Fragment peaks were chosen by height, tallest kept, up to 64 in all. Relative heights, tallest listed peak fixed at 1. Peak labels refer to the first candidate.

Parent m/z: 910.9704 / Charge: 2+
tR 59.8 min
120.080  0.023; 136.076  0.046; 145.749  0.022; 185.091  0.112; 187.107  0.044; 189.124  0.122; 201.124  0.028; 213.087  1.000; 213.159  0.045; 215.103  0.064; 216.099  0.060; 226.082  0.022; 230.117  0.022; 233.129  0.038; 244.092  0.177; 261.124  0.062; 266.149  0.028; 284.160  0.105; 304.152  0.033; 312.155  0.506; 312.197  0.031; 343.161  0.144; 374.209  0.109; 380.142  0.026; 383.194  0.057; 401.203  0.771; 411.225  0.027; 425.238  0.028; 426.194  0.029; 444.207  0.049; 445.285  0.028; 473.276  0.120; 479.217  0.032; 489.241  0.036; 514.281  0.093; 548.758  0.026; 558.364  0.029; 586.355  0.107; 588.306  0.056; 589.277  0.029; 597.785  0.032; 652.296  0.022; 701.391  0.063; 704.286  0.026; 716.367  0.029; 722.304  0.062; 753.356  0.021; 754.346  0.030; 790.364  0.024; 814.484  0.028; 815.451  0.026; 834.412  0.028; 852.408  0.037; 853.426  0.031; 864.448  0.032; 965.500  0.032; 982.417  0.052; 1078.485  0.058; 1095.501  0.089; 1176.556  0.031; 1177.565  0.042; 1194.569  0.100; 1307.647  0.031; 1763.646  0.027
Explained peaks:
  189.124 y2
  304.152 y3
  401.203 y4
  514.281 y5
  244.092 b2
  343.161 b3
  444.207 b4
  722.304 b6
  982.417 b8
  1095.501 b9
  1194.569 b10
  1307.647 b11
  383.194 y4-18
  226.082 b2-18
  426.194 b4-18
  704.286 b6-18
  1078.485 b9-17
  1176.556 b10-18
  216.099 a2
  312.155 internal PDV
  374.209 internal PYL
  425.238 internal IPDV
  473.276 internal PYLV
  479.217 internal VTYD
  136.076 Imm-Y
  1177.565 b10-18 M+1
Proposed peptide: NEVTYDPYLVLIPDVA (almost certain, 99%)
Molecular formula: C85H129N17O27 | Mass error: +1.0 ppm | Bonds covered: 11 of 15 | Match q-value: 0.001 | Protein: IgGFc-binding protein (FCGBP, Q9Y6R7) | Location: 325-340 | Protein's organism: Homo sapiens | Neutral mass: 1819.926 Da

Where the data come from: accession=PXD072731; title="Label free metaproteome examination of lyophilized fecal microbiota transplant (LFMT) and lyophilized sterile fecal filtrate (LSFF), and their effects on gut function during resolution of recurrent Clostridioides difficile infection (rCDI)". Organism of origin: Homo sapiens. Digest: trypsin. Fragmentation by HCD; spectra measured on Orbitrap Exploris 480.